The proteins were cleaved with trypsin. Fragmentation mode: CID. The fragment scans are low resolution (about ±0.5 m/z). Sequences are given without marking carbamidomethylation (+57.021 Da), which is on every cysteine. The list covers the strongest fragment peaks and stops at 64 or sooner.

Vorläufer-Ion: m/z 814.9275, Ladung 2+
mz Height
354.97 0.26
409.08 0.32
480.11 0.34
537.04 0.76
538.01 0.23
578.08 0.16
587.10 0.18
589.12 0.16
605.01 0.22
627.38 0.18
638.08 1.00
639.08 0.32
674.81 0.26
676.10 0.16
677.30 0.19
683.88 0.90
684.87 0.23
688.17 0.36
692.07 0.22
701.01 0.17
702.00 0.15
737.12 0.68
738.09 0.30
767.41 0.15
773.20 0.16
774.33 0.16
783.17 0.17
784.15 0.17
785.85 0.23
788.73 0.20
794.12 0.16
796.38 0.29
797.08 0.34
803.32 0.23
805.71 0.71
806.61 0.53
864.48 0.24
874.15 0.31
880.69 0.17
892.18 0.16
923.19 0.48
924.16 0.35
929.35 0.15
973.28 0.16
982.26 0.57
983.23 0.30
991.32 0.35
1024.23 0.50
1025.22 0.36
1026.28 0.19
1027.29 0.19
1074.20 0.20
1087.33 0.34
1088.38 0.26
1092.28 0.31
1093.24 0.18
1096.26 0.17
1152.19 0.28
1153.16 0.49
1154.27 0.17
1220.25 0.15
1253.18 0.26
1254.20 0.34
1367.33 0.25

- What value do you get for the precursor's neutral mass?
  1627.840 Da, i.e. (m/z − 1.00728) × 2.

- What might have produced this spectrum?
  YVLTGATWVTGAFSR
Conf.: near certain

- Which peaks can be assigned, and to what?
  638.08 = y6, 683.88 = y13^2, 537.04 = y5, 805.71 = precursor-H2O^2, 737.12 = y7, 1024.23 = y9, 923.19 = y8, 1025.22 = y9 iso1, 688.17 = b7-H2O, 991.32 = b9, 924.16 = y8 iso1, 480.11 = y4, 639.08 = y6 iso1, 409.08 = y3, 1092.28 = b10, 738.09 = y7 iso1, 1152.19 = y11, 1253.18 = y12, 1367.33 = b13, 538.01 = y5 iso1, 605.01 = b6, 1074.20 = b10-H2O, 587.10 = b6-H2O, 1093.24 = b10 iso1, 627.38 = y12^2, 973.28 = b9-H2O, 892.18 = b8, 1220.25 = b12

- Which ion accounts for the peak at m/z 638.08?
  Identity of m/z 638.08: y6 - the last 6 residues (TGAFSR), charge 1+.

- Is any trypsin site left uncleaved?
  Zero.

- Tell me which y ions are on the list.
  y3, y4, y5, y6, y7, y8, y9, y11, y12 and y13.

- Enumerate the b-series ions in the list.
  b6, b8, b9, b10, b12 and b13.